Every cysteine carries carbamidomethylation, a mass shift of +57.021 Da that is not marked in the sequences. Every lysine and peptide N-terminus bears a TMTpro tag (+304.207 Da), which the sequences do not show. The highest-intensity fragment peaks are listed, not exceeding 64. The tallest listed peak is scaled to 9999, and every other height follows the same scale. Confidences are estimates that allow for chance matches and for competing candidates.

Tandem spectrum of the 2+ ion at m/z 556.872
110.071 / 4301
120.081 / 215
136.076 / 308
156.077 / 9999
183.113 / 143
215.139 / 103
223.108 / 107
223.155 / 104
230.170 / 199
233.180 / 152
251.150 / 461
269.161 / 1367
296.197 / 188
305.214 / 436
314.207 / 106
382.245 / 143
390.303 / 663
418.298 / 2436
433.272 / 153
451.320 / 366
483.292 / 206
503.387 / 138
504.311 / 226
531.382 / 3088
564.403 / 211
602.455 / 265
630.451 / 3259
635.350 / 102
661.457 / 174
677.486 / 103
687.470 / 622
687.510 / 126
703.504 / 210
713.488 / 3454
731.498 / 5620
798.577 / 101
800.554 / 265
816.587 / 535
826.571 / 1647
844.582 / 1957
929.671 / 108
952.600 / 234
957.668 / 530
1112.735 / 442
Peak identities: 156.077 (y1+), 269.161 (y2+), 382.245 (y3+), 483.292 (y4+), 418.298 (b1+), 531.382 (b2+), 630.451 (b3+), 731.498 (b4+), 844.582 (b5+), 957.668 (b6+), 251.150 (y2-H2O+), 713.488 (b4-H2O+), 826.571 (b5-H2O+), 390.303 (a1+), 503.387 (a2+), 602.455 (a3+), 703.504 (a4+), 816.587 (a5+), 929.671 (a6+), 1112.735 (prec+), 215.139 (int(TL)), 296.197 (int(LVT-H2O)), 314.207 (int(LVT)), 110.071 (imm H), 305.214 (cleaved tag)
Proposed peptide: ILVTLLH
Reliability: unlikely
Runners-up: LIVTLIH, unlikely; LLVTLLH, unlikely
The I/L forms fit the peaks equally well.

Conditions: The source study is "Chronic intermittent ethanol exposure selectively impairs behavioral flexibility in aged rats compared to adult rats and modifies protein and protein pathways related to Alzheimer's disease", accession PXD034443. Organism: Rattus norvegicus. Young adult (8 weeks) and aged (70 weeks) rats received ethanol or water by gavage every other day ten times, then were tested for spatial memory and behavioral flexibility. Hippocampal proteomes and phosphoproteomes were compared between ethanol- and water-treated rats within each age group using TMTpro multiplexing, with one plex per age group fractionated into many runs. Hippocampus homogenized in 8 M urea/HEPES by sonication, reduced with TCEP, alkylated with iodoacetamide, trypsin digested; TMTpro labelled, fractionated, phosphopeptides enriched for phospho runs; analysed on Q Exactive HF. Sample details: material: hippocampus; time: aged (70 weeks old at start); tmt mix: ethanol gavage and water gavage rats; fraction: 24. The digesting enzyme was trypsin. Acquisition was done on Q Exactive HF.